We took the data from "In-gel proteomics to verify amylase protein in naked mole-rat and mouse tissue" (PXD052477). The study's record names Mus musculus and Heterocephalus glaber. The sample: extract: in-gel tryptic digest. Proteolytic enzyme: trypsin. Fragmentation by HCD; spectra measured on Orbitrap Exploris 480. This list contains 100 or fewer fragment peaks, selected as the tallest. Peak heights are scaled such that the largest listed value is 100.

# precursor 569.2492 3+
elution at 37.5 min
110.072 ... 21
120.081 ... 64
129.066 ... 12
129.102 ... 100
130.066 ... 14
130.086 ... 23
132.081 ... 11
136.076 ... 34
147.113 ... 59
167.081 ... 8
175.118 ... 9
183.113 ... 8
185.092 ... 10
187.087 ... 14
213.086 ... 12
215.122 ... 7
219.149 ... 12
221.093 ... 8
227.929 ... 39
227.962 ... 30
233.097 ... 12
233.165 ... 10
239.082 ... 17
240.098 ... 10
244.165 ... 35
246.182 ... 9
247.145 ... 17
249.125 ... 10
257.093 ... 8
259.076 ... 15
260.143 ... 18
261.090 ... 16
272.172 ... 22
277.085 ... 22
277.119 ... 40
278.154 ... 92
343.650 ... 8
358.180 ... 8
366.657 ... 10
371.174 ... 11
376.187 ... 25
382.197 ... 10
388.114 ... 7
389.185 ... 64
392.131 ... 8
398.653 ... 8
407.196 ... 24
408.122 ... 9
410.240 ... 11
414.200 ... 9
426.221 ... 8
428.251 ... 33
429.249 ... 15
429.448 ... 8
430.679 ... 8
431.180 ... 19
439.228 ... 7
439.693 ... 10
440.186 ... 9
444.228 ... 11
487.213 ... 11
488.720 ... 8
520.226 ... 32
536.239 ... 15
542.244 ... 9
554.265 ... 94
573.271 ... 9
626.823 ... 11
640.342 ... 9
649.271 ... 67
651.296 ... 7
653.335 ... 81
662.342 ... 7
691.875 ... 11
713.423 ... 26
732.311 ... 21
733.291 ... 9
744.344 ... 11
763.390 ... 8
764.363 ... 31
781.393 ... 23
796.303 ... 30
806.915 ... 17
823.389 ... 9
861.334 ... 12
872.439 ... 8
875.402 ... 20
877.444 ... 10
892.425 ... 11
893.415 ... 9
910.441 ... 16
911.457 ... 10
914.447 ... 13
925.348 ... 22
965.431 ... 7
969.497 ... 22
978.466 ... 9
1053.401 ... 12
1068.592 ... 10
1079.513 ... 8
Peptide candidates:
1. KMEMEM(ox)EQVFEMK (confident)
Modified residues: oxidation on M6 | Error: +1.6 ppm | Share of listed intensity explained: 57% | Cleavages seen: 11 of 12
Ion assignments:
147.11: y1
278.15: y2
407.20: y3
554.27: y4
653.34: y5
781.39: y6
910.44: y7
260.14: b2
389.19: b3
520.23: b4
649.27: b5
796.30: b6
398.65: b6^2+
925.35: b7
1053.40: b8
129.10: y1-H2O
130.09: y1-NH3
763.39: y6-H2O
764.36: y6-NH3
382.20: y6-H2O^2+
892.43: y7-H2O
893.42: y7-NH3
371.17: b3-H2O
732.31: b6-CH4SO
219.15: int(VF-CO)
233.10: int(ME-CO)
247.15: int(VF)
249.13: int(FE-CO)
259.08: int(EM(ox)-H2O)
261.09: int(ME)
277.09: int(EM(ox))
277.12: int(FE)
376.19: int(VFE)
392.13: int(MEM)
120.08: immonium F